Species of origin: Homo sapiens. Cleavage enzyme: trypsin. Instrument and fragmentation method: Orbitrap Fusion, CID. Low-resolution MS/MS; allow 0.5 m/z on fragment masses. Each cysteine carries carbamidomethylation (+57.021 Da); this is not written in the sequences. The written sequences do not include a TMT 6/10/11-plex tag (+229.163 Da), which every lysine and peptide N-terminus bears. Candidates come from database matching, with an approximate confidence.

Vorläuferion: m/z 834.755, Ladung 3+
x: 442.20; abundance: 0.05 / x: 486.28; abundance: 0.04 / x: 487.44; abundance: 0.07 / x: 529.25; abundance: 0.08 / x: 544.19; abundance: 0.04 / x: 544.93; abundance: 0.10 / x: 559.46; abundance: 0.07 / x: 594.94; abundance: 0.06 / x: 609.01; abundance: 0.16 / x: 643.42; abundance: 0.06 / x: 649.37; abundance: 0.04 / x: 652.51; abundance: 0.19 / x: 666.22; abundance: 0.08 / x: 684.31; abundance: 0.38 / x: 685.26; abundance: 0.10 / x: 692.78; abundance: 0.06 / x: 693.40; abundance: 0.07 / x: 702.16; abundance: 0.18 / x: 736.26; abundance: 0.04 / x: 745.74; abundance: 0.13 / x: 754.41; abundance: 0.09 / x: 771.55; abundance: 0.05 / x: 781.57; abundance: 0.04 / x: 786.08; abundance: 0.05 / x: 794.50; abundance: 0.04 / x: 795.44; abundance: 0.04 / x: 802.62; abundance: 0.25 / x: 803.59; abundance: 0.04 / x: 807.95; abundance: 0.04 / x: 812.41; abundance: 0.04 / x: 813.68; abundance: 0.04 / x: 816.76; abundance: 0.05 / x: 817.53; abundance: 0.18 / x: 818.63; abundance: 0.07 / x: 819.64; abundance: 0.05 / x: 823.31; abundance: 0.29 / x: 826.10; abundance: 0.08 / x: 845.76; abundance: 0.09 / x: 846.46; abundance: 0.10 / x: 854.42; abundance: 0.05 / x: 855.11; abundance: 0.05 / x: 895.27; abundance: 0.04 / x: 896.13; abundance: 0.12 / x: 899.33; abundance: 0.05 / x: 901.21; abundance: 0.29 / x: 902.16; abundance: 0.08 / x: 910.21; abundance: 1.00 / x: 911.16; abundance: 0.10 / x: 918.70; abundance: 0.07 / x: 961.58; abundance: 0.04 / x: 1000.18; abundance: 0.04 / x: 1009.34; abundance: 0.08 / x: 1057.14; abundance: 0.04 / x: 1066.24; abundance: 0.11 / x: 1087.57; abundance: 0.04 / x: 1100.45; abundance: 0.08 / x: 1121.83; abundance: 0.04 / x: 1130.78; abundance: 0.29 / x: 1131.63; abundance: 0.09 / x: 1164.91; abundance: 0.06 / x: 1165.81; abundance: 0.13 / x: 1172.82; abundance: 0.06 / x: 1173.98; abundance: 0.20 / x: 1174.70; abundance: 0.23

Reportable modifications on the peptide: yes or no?
No, there is none to report.

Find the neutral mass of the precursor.
Result 2501.243 Da; calc: (m/z − 1.00728) × 3.

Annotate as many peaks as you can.
y4 486.28; b8^2 609.01; b9^2 652.51; y6 684.31; y6 13C 685.26; b10^2 702.16; b11^2 745.74; b12^2 802.62; y7 812.41; b13^2 845.76; y8 899.33; b14-H2O^2 901.21; b14^2 910.21; b16^2 1009.34; b17^2 1066.24; y10 1100.45; b18^2 1130.78; b19^2 1173.98

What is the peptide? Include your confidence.
AGKEESGVSVSNSQPTNESH
Estimated confidence: 0.99

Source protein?
Equilibrative nucleoside transporter 1 (SLC29A1, Q99808), residues 261 to 280.